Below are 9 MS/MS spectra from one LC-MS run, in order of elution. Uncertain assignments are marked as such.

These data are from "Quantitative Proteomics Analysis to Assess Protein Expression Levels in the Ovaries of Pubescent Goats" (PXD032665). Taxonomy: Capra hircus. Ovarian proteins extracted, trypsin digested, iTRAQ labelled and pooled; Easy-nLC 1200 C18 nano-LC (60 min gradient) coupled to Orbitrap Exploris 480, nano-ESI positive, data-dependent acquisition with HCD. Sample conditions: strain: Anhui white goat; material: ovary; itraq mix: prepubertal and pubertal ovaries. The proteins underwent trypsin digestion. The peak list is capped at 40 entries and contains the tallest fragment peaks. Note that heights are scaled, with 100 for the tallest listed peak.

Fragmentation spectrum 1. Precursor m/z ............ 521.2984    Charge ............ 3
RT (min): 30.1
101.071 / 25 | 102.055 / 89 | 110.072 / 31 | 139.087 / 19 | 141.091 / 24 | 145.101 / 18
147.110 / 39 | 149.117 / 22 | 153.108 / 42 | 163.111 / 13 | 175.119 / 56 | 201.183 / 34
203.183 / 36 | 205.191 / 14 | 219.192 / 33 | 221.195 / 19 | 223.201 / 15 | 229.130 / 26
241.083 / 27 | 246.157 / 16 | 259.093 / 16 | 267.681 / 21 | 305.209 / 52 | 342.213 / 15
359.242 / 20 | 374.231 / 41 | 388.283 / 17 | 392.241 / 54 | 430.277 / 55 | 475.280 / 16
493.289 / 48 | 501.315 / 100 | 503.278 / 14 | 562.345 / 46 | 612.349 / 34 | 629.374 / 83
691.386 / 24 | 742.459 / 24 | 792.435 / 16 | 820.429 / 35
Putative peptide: K[iTRAQ8plex]EEELQAALAR
Conf.: 0.98
Fragment ions:
101.071 / 25 imm Q | 102.055 / 89 imm E | 110.072 / 31 ? | 139.087 / 19 ? | 141.091 / 24 ? | 145.101 / 18 ?
147.110 / 39 ? | 149.117 / 22 ? | 153.108 / 42 ? | 163.111 / 13 ? | 175.119 / 56 y1 | 201.183 / 34 ?
203.183 / 36 ? | 205.191 / 14 ? | 219.192 / 33 ? | 221.195 / 19 ? | 223.201 / 15 ? | 229.130 / 26 y2-NH3
241.083 / 27 int EE-H2O | 246.157 / 16 y2 | 259.093 / 16 int EE | 267.681 / 21 ? | 305.209 / 52 ? | 342.213 / 15 y3-NH3
359.242 / 20 y3 | 374.231 / 41 ? | 388.283 / 17 ? | 392.241 / 54 ? | 430.277 / 55 y4 | 475.280 / 16 ?
493.289 / 48 ? | 501.315 / 100 y5 | 503.278 / 14 ? | 562.345 / 46 b2 | 612.349 / 34 y6-NH3 | 629.374 / 83 y6
691.386 / 24 b3 | 742.459 / 24 y7 | 792.435 / 16 ? | 820.429 / 35 b4

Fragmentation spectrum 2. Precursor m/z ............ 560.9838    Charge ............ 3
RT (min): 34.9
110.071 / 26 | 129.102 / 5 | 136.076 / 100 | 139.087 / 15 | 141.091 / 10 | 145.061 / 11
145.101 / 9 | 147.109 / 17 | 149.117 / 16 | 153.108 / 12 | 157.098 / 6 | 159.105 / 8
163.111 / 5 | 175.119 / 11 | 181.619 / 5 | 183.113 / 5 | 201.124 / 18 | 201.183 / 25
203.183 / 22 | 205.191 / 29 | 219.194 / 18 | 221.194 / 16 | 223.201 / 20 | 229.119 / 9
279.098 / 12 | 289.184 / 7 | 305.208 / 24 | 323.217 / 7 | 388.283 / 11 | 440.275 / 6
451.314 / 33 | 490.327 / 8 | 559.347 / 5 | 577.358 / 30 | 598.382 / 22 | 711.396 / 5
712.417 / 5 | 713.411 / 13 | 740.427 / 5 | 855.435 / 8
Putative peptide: SGK[iTRAQ8plex]YDLDFK[iTRAQ8plex]
Conf.: 0.99
Fragment ions:
110.071 / 26 ? | 129.102 / 5 ? | 136.076 / 100 imm Y | 139.087 / 15 ? | 141.091 / 10 ? | 145.061 / 11 b2
145.101 / 9 ? | 147.109 / 17 ? | 149.117 / 16 ? | 153.108 / 12 ? | 157.098 / 6 ? | 159.105 / 8 ?
163.111 / 5 ? | 175.119 / 11 ? | 181.619 / 5 ? | 183.113 / 5 ? | 201.124 / 18 ? | 201.183 / 25 ?
203.183 / 22 ? | 205.191 / 29 ? | 219.194 / 18 ? | 221.194 / 16 ? | 223.201 / 20 ? | 229.119 / 9 ?
279.098 / 12 ? | 289.184 / 7 b3^2 | 305.208 / 24 ? | 323.217 / 7 ? | 388.283 / 11 ? | 440.275 / 6 ?
451.314 / 33 y1 | 490.327 / 8 ? | 559.347 / 5 b3-H2O | 577.358 / 30 b3 | 598.382 / 22 y2 | 711.396 / 5 int K[iTRAQ8plex]YD
712.417 / 5 ? | 713.411 / 13 y3 | 740.427 / 5 b4 | 855.435 / 8 b5

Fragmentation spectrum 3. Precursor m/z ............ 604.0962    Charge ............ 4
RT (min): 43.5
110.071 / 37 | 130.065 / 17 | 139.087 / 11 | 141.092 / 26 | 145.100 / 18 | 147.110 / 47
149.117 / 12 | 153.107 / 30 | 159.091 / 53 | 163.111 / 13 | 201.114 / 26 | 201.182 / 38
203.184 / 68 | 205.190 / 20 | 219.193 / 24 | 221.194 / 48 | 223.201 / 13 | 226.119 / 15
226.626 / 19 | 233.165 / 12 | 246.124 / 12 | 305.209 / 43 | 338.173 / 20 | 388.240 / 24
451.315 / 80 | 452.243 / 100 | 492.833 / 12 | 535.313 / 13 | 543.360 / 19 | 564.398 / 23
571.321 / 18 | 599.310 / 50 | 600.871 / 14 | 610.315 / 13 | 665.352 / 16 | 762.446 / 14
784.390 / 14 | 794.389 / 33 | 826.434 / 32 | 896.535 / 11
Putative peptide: [iTRAQ8plex]-M[Oxidation]FIGGLSWDTTK[iTRAQ8plex]K[iTRAQ8plex] via the M+1 peak
Conf.: 0.99
Fragment ions:
110.071 / 37 ? | 130.065 / 17 ? | 139.087 / 11 ? | 141.092 / 26 ? | 145.100 / 18 ? | 147.110 / 47 ?
149.117 / 12 ? | 153.107 / 30 ? | 159.091 / 53 imm W | 163.111 / 13 ? | 201.114 / 26 ? | 201.182 / 38 ?
203.184 / 68 ? | 205.190 / 20 ? | 219.193 / 24 ? | 221.194 / 48 ? | 223.201 / 13 ? | 226.119 / 15 ?
226.626 / 19 ? | 233.165 / 12 ? | 246.124 / 12 ? | 305.209 / 43 tag ion | 338.173 / 20 ? | 388.240 / 24 ?
451.315 / 80 y1 | 452.243 / 100 b1 | 492.833 / 12 y3^2 | 535.313 / 13 b2-CH4SO | 543.360 / 19 y4^2 | 564.398 / 23 ?
571.321 / 18 a2 | 599.310 / 50 b2 | 600.871 / 14 y5^2 | 610.315 / 13 ? | 665.352 / 16 ? | 762.446 / 14 ?
784.390 / 14 ? | 794.389 / 33 ? | 826.434 / 32 b5 | 896.535 / 11 ?

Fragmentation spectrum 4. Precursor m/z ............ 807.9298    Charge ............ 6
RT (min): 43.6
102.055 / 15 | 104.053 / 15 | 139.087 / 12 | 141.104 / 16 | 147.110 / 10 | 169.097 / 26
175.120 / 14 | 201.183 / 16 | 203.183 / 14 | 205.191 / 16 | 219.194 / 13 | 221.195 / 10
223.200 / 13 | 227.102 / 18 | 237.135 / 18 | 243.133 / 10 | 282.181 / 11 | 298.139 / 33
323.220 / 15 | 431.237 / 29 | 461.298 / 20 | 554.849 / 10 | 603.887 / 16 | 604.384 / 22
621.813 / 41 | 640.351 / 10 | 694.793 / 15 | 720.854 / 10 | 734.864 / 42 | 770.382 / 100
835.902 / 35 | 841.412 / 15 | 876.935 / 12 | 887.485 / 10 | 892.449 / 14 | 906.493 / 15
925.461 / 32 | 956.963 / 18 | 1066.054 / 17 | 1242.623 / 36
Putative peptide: [iTRAQ8plex]-VHVSEEGAEPEAMLEVLGPK[iTRAQ8plex]PALPAGTEDTAK[iTRAQ8plex]EDAANR via the M+1 peak
Conf.: 0.90
Fragment ions:
102.055 / 15 imm E | 104.053 / 15 imm M | 139.087 / 12 ? | 141.104 / 16 int PA-CO | 147.110 / 10 ? | 169.097 / 26 int PA
175.120 / 14 y1 | 201.183 / 16 ? | 203.183 / 14 ? | 205.191 / 16 ? | 219.194 / 13 ? | 221.195 / 10 ?
223.200 / 13 ? | 227.102 / 18 int EP | 237.135 / 18 int HV | 243.133 / 10 int LE | 282.181 / 11 int PAL | 298.139 / 33 int AEP
323.220 / 15 ? | 431.237 / 29 y4 | 461.298 / 20 ? | 554.849 / 10 ? | 603.887 / 16 ? | 604.384 / 22 ?
621.813 / 41 b9^2 | 640.351 / 10 y9^2 | 694.793 / 15 ? | 720.854 / 10 ? | 734.864 / 42 b11^2 | 770.382 / 100 b12^2
835.902 / 35 b13^2 | 841.412 / 15 y13^2 | 876.935 / 12 y14^2 | 887.485 / 10 y20^3 | 892.449 / 14 b14^2 | 906.493 / 15 y21^3
925.461 / 32 y15^2 | 956.963 / 18 b15^2 | 1066.054 / 17 y18^2 | 1242.623 / 36 b9

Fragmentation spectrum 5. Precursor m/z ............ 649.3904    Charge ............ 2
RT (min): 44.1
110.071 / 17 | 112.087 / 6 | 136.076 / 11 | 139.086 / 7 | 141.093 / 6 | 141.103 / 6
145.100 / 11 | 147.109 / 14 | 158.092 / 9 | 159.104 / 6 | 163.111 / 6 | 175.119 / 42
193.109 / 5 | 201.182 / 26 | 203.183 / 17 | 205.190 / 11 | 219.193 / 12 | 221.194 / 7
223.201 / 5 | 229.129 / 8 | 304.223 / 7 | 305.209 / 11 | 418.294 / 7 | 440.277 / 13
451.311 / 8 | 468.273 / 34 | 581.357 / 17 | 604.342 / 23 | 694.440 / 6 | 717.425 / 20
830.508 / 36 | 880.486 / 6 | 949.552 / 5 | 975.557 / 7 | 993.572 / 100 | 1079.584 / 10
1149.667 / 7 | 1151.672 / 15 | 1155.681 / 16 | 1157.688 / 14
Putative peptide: [iTRAQ8plex]-YLLGTSLAR
Conf.: 0.98
Fragment ions:
110.071 / 17 ? | 112.087 / 6 imm R-NH3 | 136.076 / 11 imm Y | 139.086 / 7 ? | 141.093 / 6 ? | 141.103 / 6 ?
145.100 / 11 ? | 147.109 / 14 ? | 158.092 / 9 y1-NH3 | 159.104 / 6 ? | 163.111 / 6 ? | 175.119 / 42 y1
193.109 / 5 ? | 201.182 / 26 ? | 203.183 / 17 ? | 205.190 / 11 ? | 219.193 / 12 ? | 221.194 / 7 ?
223.201 / 5 ? | 229.129 / 8 y2-NH3 | 304.223 / 7 ? | 305.209 / 11 ? | 418.294 / 7 ? | 440.277 / 13 a1
451.311 / 8 ? | 468.273 / 34 b1 | 581.357 / 17 b2 | 604.342 / 23 y6 | 694.440 / 6 b3 | 717.425 / 20 y7
830.508 / 36 y8 | 880.486 / 6 ? | 949.552 / 5 ? | 975.557 / 7 ? | 993.572 / 100 ? | 1079.584 / 10 ?
1149.667 / 7 ? | 1151.672 / 15 ? | 1155.681 / 16 ? | 1157.688 / 14 ?

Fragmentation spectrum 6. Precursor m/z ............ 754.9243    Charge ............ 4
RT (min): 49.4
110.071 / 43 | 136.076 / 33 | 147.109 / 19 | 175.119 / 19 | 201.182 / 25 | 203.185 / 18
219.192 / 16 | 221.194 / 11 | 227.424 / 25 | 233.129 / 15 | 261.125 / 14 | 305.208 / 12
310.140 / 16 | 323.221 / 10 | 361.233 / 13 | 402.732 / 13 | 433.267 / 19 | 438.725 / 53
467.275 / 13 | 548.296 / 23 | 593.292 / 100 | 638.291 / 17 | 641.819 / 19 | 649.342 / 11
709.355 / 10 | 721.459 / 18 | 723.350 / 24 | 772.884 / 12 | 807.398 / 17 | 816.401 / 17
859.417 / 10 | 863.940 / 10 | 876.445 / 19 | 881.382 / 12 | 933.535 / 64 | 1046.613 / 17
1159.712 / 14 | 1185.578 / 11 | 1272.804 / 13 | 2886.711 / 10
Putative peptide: [iTRAQ8plex]-QN[Deamidated]GRDPPDPYVSLLLLPDK[iTRAQ8plex]NR
Conf.: 0.99
Fragment ions:
110.071 / 43 ? | 136.076 / 33 imm Y | 147.109 / 19 ? | 175.119 / 19 y1 | 201.182 / 25 ? | 203.185 / 18 ?
219.192 / 16 ? | 221.194 / 11 ? | 227.424 / 25 ? | 233.129 / 15 int PY-CO | 261.125 / 14 int PY | 305.208 / 12 ?
310.140 / 16 int DPP | 323.221 / 10 ? | 361.233 / 13 y3^2 | 402.732 / 13 ? | 433.267 / 19 b1 | 438.725 / 53 b5^2
467.275 / 13 y5^2 | 548.296 / 23 b2 | 593.292 / 100 b8^2 | 638.291 / 17 ? | 641.819 / 19 b9^2 | 649.342 / 11 ?
709.355 / 10 ? | 721.459 / 18 y3 | 723.350 / 24 b10^2 | 772.884 / 12 b11^2 | 807.398 / 17 b12-H2O^2 | 816.401 / 17 b12^2
859.417 / 10 b5-NH3 | 863.940 / 10 b13-H2O^2 | 876.445 / 19 b5 | 881.382 / 12 ? | 933.535 / 64 y5 | 1046.613 / 17 y6
1159.712 / 14 y7 | 1185.578 / 11 b8 | 1272.804 / 13 y8 | 2886.711 / 10 ?

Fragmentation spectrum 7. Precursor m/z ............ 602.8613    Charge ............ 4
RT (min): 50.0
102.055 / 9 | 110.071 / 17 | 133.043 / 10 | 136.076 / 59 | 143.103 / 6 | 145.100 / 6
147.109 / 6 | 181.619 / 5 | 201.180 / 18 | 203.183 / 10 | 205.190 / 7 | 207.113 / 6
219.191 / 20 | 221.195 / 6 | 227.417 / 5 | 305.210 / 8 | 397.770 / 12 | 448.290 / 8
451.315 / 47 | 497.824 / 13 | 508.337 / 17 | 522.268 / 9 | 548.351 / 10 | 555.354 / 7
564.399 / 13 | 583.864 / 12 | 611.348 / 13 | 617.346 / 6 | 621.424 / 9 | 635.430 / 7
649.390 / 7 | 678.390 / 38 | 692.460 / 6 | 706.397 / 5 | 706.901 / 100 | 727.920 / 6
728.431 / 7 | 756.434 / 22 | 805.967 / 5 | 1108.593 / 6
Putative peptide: unassigned

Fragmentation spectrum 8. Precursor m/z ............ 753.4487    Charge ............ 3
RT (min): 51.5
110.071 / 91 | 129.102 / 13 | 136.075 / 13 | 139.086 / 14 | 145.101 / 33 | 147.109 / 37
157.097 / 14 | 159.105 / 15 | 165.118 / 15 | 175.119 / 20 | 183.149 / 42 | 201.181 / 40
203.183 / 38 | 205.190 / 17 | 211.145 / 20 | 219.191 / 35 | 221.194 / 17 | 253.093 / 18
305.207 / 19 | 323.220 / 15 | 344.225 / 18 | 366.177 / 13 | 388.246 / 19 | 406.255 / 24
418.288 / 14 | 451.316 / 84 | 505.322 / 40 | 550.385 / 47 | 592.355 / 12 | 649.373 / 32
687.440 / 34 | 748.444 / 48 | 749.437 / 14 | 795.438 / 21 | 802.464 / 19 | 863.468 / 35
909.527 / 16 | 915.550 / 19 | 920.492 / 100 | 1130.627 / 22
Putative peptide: [iTRAQ8plex]-TVSGVN[Deamidated]GPLVILDHVK[iTRAQ8plex] via the M+1 peak
Conf.: 0.90
Fragment ions:
110.071 / 91 imm H | 129.102 / 13 int GV-CO | 136.075 / 13 ? | 139.086 / 14 ? | 145.101 / 33 ? | 147.109 / 37 ?
157.097 / 14 int GV | 159.105 / 15 ? | 165.118 / 15 ? | 175.119 / 20 ? | 183.149 / 42 ? | 201.181 / 40 ?
203.183 / 38 ? | 205.190 / 17 ? | 211.145 / 20 ? | 219.191 / 35 ? | 221.194 / 17 ? | 253.093 / 18 int DH
305.207 / 19 tag ion | 323.220 / 15 ? | 344.225 / 18 y3^2 | 366.177 / 13 int LDH | 388.246 / 19 ? | 406.255 / 24 b1
418.288 / 14 ? | 451.316 / 84 y1 | 505.322 / 40 b2 | 550.385 / 47 y2 | 592.355 / 12 b3 | 649.373 / 32 b4
687.440 / 34 y3 | 748.444 / 48 b5 | 749.437 / 14 ? | 795.438 / 21 ? | 802.464 / 19 y4 | 863.468 / 35 b6
909.527 / 16 ? | 915.550 / 19 y5 | 920.492 / 100 b7 | 1130.627 / 22 b9

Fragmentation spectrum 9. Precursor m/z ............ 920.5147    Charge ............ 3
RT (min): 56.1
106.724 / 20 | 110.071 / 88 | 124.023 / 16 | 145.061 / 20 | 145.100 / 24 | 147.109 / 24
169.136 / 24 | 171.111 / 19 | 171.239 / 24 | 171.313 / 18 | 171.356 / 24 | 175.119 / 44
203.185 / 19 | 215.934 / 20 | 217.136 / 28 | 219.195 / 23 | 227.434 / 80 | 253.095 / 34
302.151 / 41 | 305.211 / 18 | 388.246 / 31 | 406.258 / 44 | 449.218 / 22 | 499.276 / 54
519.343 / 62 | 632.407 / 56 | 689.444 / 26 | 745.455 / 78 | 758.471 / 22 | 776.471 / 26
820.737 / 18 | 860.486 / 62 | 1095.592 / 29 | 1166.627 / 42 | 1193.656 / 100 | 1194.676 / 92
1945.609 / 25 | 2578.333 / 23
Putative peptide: [iTRAQ8plex]-TIIGSFN[Deamidated]GALSTVPVHDLGSTVIR
Conf.: 0.90
Fragment ions:
106.724 / 20 ? | 110.071 / 88 imm H | 124.023 / 16 ? | 145.061 / 20 int GS | 145.100 / 24 ? | 147.109 / 24 ?
169.136 / 24 ? | 171.111 / 19 int IG | 171.239 / 24 ? | 171.313 / 18 ? | 171.356 / 24 ? | 175.119 / 44 y1
203.185 / 19 ? | 215.934 / 20 ? | 217.136 / 28 ? | 219.195 / 23 ? | 227.434 / 80 ? | 253.095 / 34 ?
302.151 / 41 ? | 305.211 / 18 tag ion | 388.246 / 31 ? | 406.258 / 44 b1 | 449.218 / 22 ? | 499.276 / 54 y9^2
519.343 / 62 b2 | 632.407 / 56 ? | 689.444 / 26 b4 | 745.455 / 78 y7 | 758.471 / 22 b5-H2O | 776.471 / 26 b5
820.737 / 18 ? | 860.486 / 62 y8 | 1095.592 / 29 b8 | 1166.627 / 42 b9 | 1193.656 / 100 y11 | 1194.676 / 92 ?
1945.609 / 25 ? | 2578.333 / 23 ?